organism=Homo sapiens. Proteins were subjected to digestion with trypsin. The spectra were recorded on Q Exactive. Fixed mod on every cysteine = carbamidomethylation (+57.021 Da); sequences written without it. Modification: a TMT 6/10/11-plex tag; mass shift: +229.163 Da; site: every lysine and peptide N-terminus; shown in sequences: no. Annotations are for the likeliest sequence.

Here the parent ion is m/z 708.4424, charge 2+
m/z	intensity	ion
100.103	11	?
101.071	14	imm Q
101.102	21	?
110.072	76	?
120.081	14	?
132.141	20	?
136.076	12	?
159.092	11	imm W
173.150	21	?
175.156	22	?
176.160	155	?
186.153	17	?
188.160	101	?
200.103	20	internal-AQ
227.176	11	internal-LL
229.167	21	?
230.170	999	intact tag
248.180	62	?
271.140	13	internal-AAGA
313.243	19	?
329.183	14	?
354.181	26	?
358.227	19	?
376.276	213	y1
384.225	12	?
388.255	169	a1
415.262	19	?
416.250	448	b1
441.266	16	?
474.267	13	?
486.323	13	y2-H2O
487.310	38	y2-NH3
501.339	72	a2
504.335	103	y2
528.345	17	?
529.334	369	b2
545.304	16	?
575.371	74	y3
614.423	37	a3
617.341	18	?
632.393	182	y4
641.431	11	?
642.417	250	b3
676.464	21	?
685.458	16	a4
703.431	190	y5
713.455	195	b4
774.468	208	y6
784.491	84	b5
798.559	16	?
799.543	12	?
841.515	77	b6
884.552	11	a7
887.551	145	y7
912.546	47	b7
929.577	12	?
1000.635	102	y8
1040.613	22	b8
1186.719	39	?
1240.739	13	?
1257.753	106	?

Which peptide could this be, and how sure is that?
  WLLAAGAQK, 99%

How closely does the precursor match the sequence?
That is an error of 0.0 ppm, since the calculated m/z is 708.4424.

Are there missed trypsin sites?
There are none.